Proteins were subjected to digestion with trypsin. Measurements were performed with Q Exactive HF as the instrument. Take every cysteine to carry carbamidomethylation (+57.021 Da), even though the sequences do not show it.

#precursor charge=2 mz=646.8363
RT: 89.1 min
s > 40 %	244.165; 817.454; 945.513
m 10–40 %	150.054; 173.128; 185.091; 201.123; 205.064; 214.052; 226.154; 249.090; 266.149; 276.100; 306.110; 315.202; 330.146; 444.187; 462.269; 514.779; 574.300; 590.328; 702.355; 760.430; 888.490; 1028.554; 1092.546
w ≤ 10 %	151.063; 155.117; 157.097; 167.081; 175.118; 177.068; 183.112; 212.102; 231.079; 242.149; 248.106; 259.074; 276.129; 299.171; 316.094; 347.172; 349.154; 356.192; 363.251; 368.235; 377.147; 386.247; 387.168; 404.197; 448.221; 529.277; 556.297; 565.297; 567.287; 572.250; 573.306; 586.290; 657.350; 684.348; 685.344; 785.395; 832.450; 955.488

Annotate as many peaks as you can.
244.165: y2, 315.202: y3, 462.269: y4, 590.328: y5, 760.430: y7, 817.454: y8, 888.490: y9, 945.513: y10, 1092.546: y11, 201.123: b2, 226.154: y2-H2O, 573.306: y5-NH3, 1028.554: y11-CH4SO, 183.112: b2-H2O, 330.146: b3-H2O, 387.168: b4-H2O, 572.250: b7-H2O, 173.128: a2, 177.068: M(ox)G-CO internal, 205.064: M(ox)G internal, 231.079: TM(ox)-H2O internal, 242.149: LQ internal, 249.090: TM(ox) internal, 276.100: M(ox)GA internal, 299.171: GLQ internal, 306.110: TM(ox)G internal, 347.172: QFA internal, 356.192: GGLQ internal, 377.147: TM(ox)GA internal

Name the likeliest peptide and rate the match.
VTM(ox)GAGGLQFAPK - very high, 99%

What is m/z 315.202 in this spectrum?
The signal at m/z 315.202 corresponds to y3, namely the last 3 residues (APK), charge 1+.

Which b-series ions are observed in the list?
b2.

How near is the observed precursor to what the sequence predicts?
With a calculated m/z of 646.8370, the error comes to -1.1 ppm.

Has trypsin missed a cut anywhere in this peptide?
None were missed.